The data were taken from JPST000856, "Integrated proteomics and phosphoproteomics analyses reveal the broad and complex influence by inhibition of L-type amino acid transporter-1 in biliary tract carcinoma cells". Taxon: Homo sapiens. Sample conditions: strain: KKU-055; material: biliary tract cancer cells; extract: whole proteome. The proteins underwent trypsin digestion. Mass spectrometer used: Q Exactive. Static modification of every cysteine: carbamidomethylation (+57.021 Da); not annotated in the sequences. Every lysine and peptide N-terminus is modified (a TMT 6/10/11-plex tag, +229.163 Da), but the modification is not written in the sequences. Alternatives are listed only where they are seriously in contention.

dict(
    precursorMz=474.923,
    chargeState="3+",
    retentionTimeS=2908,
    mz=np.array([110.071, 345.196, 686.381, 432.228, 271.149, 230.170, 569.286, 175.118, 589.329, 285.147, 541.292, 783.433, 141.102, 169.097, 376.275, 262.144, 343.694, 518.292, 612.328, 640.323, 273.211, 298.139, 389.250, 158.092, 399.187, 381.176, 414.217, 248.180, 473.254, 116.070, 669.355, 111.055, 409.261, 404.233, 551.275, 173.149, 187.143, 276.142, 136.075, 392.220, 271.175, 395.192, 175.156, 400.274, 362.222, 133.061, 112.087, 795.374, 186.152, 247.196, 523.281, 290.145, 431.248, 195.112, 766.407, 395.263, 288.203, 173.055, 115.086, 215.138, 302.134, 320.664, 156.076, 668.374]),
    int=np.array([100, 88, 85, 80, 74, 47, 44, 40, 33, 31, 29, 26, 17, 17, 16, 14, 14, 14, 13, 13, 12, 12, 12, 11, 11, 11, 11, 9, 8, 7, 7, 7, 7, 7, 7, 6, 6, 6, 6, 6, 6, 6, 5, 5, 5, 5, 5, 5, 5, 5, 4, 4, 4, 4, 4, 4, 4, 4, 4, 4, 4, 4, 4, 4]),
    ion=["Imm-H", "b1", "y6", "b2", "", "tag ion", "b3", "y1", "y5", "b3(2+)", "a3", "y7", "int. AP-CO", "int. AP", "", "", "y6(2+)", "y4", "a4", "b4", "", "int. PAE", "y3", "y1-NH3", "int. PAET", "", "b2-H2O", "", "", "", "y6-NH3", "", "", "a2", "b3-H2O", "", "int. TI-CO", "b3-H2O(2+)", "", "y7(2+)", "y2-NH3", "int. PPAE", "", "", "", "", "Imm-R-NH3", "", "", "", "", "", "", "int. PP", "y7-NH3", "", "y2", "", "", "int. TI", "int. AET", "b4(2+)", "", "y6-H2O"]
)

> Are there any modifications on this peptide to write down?
Yes, record deamidation on N1.

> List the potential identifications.
N[+0.9840]SHAPPAETIR [confident, 99%]

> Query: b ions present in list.
b1, b2, b3 and b4.